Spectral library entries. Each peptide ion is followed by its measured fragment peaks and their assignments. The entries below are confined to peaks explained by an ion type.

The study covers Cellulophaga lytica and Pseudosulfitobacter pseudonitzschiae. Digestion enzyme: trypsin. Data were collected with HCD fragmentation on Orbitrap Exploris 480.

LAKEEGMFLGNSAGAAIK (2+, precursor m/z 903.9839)
129.102 : 100 [y1-H2O]
130.086 : 6 [y1-NH3]
147.113 : 19 [y1]
157.134 : 4 [a2]
185.129 : 5 [b2]
200.140 : 14 [int(AK)]
240.134 : 6 [int(KE-H2O)]
258.146 : 5 [int(KE)]
260.196 : 13 [y2]
313.224 : 8 [b3]
331.235 : 12 [y3]
387.186 : 4 [int(KEE)]
402.272 : 6 [y4]
424.255 : 9 [b4-H2O]
442.266 : 33 [b4]
459.295 : 13 [y5]
530.329 : 9 [y6]
571.309 : 21 [b5]
617.360 : 12 [y7]
628.329 : 8 [b6]
731.407 : 9 [y8]
738.872 : 4 [b15^2]
759.373 : 16 [b7]
788.428 : 54 [y9]
803.403 : 5 [y16-NH3^2]
811.915 : 31 [y16^2]
812.419 : 41 [y16^2 13C]
895.453 : 30 [precursor-NH3^2]
901.510 : 34 [y10]
906.436 : 12 [b8]
1019.526 : 12 [b9]
1048.579 : 41 [y11]
1076.544 : 4 [b10]
1179.617 : 13 [y12]
1190.602 : 4 [b11]
1236.638 : 39 [y13]
1331.623 : 5 [b13-NH3]
1348.671 : 5 [b13]
1365.681 : 25 [y14]
1476.734 : 8 [b15]
1494.727 : 21 [y15]
1495.728 : 25 [y15 13C]
1547.737 : 6 [b16]
Match probability: 90%

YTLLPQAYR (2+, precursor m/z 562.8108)
136.076 : 17 [imm Y]
175.119 : 4 [y1]
187.144 : 2 [int(TL-CO)]
215.139 : 4 [int(TL)]
226.119 : 2 [int(PQ)]
237.124 : 13 [a2]
247.108 : 19 [b2-H2O]
265.118 : 13 [b2]
297.156 : 2 [int(PQA)]
317.669 : 13 [y5^2]
328.224 : 2 [int(TLL)]
360.192 : 32 [b3-H2O]
374.211 : 1 [y6^2]
378.202 : 6 [b3]
409.219 : 3 [y3]
537.279 : 2 [y4]
617.304 : 4 [y5-NH3]
634.331 : 100 [y5]
730.392 : 1 [y6-NH3]
747.415 : 23 [y6]
860.500 : 31 [y7]
961.550 : 8 [y8]
Match probability: 99%